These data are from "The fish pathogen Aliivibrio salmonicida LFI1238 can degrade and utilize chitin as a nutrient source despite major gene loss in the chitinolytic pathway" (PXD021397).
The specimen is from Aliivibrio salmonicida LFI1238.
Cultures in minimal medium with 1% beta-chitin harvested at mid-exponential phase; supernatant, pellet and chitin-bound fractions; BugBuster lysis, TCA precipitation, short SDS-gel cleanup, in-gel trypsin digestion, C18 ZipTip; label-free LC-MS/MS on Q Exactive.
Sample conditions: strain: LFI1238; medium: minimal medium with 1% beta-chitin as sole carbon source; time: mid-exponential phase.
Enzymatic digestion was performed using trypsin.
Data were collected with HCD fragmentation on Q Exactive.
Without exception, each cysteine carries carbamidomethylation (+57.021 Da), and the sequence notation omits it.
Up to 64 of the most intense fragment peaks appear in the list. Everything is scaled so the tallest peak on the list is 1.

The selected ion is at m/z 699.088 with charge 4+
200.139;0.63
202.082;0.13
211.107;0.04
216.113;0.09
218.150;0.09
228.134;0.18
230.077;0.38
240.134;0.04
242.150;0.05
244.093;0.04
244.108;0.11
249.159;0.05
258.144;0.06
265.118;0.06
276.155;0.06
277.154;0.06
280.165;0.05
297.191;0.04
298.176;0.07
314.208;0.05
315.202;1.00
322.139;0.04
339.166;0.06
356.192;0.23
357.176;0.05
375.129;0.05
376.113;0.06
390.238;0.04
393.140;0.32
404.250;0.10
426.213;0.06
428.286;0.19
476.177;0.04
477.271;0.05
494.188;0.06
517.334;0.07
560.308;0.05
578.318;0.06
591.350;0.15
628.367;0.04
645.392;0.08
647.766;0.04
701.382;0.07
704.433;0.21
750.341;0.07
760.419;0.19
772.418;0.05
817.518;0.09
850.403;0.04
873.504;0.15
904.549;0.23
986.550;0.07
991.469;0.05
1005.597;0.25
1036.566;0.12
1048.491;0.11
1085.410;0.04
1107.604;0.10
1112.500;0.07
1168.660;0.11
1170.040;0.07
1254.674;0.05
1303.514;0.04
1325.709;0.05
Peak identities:
a2	200.139
b2-NH3	211.107
b2	228.134
y2-H2O	258.144
y2	276.155
b3-NH3	339.166
b3	356.192
int LDQ	357.176
y3	404.250
y4	517.334
y5-NH3	628.367
y5	645.392
y6	760.419
y7	873.504
y16^2	991.469
y8	1036.566
y17^2	1048.491
y9	1107.604
y19^2	1170.040
y10	1254.674
y11	1325.709
Assignment: NLQVGWNCETHEAFAYLDQLKEK, secure, 99%
Elemental formula: C124H185N33O39S
Intensity explained: 34%
Protein match: Trimethylamine-N-oxide reductase (torA, B6ES41)
Protein positions: 223-245
Neutral mass: 2792.323 Da